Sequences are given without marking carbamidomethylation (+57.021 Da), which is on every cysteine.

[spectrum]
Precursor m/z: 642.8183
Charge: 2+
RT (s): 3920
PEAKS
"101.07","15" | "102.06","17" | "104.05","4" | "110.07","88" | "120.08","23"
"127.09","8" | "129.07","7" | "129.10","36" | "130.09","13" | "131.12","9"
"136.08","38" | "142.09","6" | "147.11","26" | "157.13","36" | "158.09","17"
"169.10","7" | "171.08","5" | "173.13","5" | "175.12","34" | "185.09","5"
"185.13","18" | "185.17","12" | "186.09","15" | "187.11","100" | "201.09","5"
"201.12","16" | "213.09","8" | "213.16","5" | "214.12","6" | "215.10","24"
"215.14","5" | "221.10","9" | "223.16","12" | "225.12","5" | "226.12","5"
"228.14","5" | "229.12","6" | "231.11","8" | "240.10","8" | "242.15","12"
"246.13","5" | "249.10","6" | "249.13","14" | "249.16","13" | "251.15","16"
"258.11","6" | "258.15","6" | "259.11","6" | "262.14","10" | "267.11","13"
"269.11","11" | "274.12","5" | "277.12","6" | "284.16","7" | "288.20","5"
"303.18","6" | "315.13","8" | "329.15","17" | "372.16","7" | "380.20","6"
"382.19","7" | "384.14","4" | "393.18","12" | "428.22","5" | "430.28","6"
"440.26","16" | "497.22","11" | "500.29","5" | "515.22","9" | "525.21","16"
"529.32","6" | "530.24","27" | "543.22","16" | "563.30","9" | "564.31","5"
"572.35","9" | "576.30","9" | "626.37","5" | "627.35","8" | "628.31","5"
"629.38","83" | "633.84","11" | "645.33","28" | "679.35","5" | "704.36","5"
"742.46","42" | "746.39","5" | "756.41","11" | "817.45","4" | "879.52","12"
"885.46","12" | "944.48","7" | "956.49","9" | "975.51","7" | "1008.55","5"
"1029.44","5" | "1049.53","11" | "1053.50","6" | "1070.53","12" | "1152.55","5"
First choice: DVNAELIHMDK
Estimated confidence: 99%
Modified residues: none | Chemical formula: C54H89N15O19S | Mass error: +3.2 ppm | Matched intensity: 35% | From protein: Fumarate reductase (OSM1, Q59T35) | Location: 252-262 | Species: Candida albicans | Residues whose order the peaks leave open: D1-V2
Assignments: y1 = 147.11, y2 = 262.14, y3 = 393.18, y4 = 530.24, y6 = 756.41, y7 = 885.46, y8 = 956.49, y9 = 1070.53, b2 = 215.10, b3 = 329.15, y1-18 = 129.10, y1-17 = 130.09, y9-17 = 1053.50, y10-18^2+ = 576.30, a2 = 187.11, internal-NAE = 315.13, internal-IHM = 382.19, internal-NAEL = 428.22, internal-IHMD = 497.22, imm(E) = 102.06, imm(M) = 104.05, imm(H) = 110.07

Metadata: The biological source of the sample is Candida albicans. The protease here was trypsin. The measurements used LTQ Orbitrap Elite as the mass spectrometer and HCD for fragmentation.